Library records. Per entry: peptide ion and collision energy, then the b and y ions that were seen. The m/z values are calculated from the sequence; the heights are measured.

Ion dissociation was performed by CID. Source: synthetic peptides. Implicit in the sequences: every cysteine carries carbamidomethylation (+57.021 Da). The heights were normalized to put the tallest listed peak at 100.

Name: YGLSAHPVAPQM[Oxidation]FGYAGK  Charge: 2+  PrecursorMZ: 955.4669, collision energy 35
275.171=1% y3
334.176=1% b3
421.208=1% b4
438.235=1% y4
492.245=1% b5
495.256=3% y5
543.258=1% y10++
629.304=48% b6
634.808=1% b12++
641.318=2% y12++
642.325=4% y6
708.342=1% b13++
709.848=4% y13++
726.357=2% b7
736.853=1% b14++
745.366=2% y14++
788.882=4% y15++
789.360=4% y7
818.385=3% b15++
825.425=14% b8
845.424=2% y16++
853.903=4% b16++
873.935=1% y17++
882.414=4% b17++
896.462=30% b9
917.419=1% y8
993.515=1% b10
1014.471=34% y9
1085.508=21% y10
1121.574=3% b11
1184.577=4% y11
1268.609=2% b12
1281.630=100% y12
1415.678=4% b13
1418.688=6% y13
1472.699=2% b14
1489.726=1% y14
1635.762=6% b15
1763.821=1% b17

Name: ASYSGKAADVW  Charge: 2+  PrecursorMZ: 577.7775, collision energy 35
205.097=38% y1
304.166=19% y2
322.140=1% b3
333.166=1% b7++
345.184=1% y6++
409.172=7% b4
417.211=1% y8++
419.193=6% y3
426.198=2% b9++
466.193=1% b5
475.733=12% b10++
490.230=5% y4
498.743=26% y9++
542.259=4% y10++
561.267=4% y5
594.288=3% b6
665.325=3% b7
689.362=3% y6
736.362=20% b8
746.383=20% y7
833.415=18% y8
851.389=27% b9
950.458=100% b10
996.479=7% y9
1083.510=1% y10

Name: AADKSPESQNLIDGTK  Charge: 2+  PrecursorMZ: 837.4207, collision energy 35
248.160=1% y2
258.108=1% b3
305.182=10% y3
386.203=13% b4
393.685=1% b8++
420.209=7% y4
473.235=21% b5
488.259=1% y9++
514.736=1% b10++
533.293=4% y5
570.288=1% b6
571.278=1% b11++
601.307=3% y11++
627.820=1% b12++
644.823=2% y12++
646.377=3% y6
685.333=1% b13++
699.331=7% b7
708.870=24% y13++
760.420=7% y7
764.368=1% b15++
766.384=11% y14++
786.363=1% b8
801.902=2% y15++
888.479=3% y8
914.421=3% b9
975.511=13% y9
1028.464=2% b10
1104.553=3% y10
1141.548=3% b11
1201.606=100% y11
1254.632=7% b12
1288.638=45% y12
1369.659=22% b13
1416.733=1% y13
1426.681=1% b14
1527.729=1% b15
1531.760=1% y14

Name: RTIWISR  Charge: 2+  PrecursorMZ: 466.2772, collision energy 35
175.119=67% y1
258.156=4% b2
262.151=12% y2
279.163=3% b4++
281.161=1% y4++
335.705=1% b5++
337.703=3% y5++
371.240=17% b3
375.235=14% y3
379.221=5% b6++
388.227=1% y6++
557.319=45% b4
561.314=37% y4
670.404=80% b5
674.398=53% y5
757.436=92% b6
775.446=100% y6